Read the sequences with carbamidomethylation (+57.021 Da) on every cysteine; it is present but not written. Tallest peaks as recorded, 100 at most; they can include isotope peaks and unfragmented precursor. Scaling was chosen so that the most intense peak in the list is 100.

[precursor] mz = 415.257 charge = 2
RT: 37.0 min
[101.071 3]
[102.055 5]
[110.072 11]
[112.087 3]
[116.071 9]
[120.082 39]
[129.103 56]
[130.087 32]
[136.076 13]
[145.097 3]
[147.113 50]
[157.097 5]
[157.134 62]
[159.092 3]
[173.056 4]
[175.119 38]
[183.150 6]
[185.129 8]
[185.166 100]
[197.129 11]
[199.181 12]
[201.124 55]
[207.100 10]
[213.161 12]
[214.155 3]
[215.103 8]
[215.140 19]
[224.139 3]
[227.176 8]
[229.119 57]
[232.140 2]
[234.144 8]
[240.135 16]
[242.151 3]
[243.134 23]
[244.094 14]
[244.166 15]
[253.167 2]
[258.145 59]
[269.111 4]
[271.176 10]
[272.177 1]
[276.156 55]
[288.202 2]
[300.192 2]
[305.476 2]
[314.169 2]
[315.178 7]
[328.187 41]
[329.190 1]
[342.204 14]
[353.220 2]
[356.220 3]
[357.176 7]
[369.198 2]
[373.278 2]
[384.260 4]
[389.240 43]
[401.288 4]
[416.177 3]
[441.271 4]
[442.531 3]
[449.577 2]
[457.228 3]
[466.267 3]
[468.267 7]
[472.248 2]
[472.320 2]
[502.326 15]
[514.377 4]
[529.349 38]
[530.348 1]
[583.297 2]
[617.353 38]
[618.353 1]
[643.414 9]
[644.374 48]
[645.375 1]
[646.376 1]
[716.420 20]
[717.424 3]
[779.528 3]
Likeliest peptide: IVDIIEK (confidence 0.99)
Calculated monoisotopic mass: 828.4957 Da; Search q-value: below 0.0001; Protein: thymidine phosphorylase (FUT82_12420, A0AAE6IV10); Residues the ladder does not order: none
Identified fragments: [(102.06, "immonium E"), (129.10, "y1-H2O"), (130.09, "y1-NH3"), (147.11, "y1"), (185.17, "a2"), (213.16, "b2"), (258.15, "y2-H2O"), (276.16, "y2"), (300.19, "a3"), (328.19, "b3"), (329.19, "b3 isotope"), (342.20, "int DII"), (356.22, "int IIE"), (389.24, "y3"), (441.27, "b4"), (502.33, "y4"), (617.35, "y5"), (618.35, "y5 isotope"), (716.42, "y6"), (717.42, "y6 isotope")]
Probably co-isolated: AIDGALIR, 2+, precursor 414.75. Ions: y1 175.12, b2 185.13, y2 288.20, b4 357.18, y3 401.29, y5 529.35, y6 644.37

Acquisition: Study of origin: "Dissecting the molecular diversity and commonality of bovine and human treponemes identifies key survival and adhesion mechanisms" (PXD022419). Experimental condition: material: cell pellet. Protease used: trypsin. MS/MS acquired on Q Exactive.